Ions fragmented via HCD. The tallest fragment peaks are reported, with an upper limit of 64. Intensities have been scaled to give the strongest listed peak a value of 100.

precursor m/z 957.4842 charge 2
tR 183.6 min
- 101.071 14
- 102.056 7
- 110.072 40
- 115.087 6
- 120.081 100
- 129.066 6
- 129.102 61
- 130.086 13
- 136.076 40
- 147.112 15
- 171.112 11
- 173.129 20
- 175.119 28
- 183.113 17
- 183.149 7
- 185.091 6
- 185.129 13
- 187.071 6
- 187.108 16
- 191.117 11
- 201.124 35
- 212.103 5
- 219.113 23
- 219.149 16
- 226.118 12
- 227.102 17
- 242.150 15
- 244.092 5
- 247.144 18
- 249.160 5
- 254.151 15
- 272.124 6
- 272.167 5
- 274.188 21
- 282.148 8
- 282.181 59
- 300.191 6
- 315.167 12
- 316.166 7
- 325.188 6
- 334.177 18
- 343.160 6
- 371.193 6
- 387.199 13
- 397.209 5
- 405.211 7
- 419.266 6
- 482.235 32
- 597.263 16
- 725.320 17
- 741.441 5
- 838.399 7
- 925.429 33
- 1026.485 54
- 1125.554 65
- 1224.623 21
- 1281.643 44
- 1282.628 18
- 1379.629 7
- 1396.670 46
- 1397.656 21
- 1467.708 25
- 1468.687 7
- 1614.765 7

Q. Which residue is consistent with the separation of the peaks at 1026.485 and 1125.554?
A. That is a gap of 99.069, so it matches valine (V) (residue mass 99.068).

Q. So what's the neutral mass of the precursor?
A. Evaluating 2 × (m/z − 1.00728) gives 1912.954 Da.

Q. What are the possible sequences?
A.
1. LSVFAN[+0.9840]GVVTSIQDRYGS 99%

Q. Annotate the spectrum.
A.
ion	m/z
y4	482.235
y5	597.263
y6	725.320
y7	838.399
y8	925.429
y9	1026.485
y10	1125.554
y11	1224.623
y12	1281.643
y13	1396.670
y14	1467.708
y15	1614.765
b2	201.124
b3	300.191
b2-18	183.113
b3-18	282.181
a2	173.129
internal AN[+0.9840]	187.071
internal SV	187.108
internal FA-28	191.117
internal FA	219.113
internal VF-28	219.149
internal IQ	242.150
internal QD	244.092
internal VF	247.144
internal N[+0.9840]GV	272.124
internal SVF-18	316.166
internal SVF	334.177
internal AN[+0.9840]GV	343.160
internal N[+0.9840]GVV	371.193
internal SVFA	405.211
imm Q	101.071
imm F	120.081
imm Y	136.076

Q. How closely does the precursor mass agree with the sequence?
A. The m/z should be 957.4838 in theory, so the error is +0.4 ppm.

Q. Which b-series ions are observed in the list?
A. b2 and b3.

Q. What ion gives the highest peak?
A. Ion imm F is the peak at m/z 120.081: the immonium ion of phenylalanine.

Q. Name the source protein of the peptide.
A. ADP-ribosylation factor GTPase-activating protein 3 (ARFGAP3, Q9NP61), residues 499 to 516.